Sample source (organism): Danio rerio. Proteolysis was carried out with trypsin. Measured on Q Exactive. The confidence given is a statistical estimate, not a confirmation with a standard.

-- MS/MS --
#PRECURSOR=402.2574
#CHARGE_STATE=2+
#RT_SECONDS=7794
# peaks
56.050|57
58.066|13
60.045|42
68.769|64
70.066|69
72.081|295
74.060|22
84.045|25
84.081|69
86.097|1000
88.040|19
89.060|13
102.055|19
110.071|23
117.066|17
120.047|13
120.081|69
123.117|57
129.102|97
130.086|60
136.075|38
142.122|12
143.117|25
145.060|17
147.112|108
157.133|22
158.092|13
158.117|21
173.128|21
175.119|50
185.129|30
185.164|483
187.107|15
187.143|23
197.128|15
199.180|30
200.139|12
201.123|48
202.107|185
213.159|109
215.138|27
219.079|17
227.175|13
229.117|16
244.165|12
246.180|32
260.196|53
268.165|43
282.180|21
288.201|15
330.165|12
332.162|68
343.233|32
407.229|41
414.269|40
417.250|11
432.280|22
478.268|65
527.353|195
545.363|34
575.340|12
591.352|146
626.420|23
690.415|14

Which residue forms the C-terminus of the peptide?
Lysine, i.e. K.

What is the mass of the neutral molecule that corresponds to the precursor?
Using (m/z − 1.00728) × 2, the mass is 802.500 Da.

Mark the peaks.
147.112 → y_1
260.196 → y_2
407.229 → y_3
478.268 → y_4
591.352 → y_5
690.415 → y_6
213.159 → b_2
129.102 → y_1-H2O
130.086 → y_1-NH3
343.233 → y_3-CH4SO
414.269 → y_4-CH4SO
527.353 → y_5-CH4SO
626.420 → y_6-CH4SO
185.164 → a_2
157.133 → int. LA-CO
185.129 → int. LA
219.079 → int. AM[Oxidation]
332.162 → int. LAM[Oxidation]
72.081 → immonium V
84.081 → immonium K-NH3
86.097 → immonium L/I

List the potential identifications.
{"LVLAM[Oxidation]LK": "99%"}

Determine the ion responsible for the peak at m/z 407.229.
For m/z 407.229, the assignment is y_3: the last 3 residues (MLK), charge 1+.

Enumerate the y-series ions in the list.
y1, y2, y3, y4, y5 and y6.

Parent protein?
Annexin (anxa11a, B8A4V2), residues 286 to 292 (not unique: other genes encoding it, 1).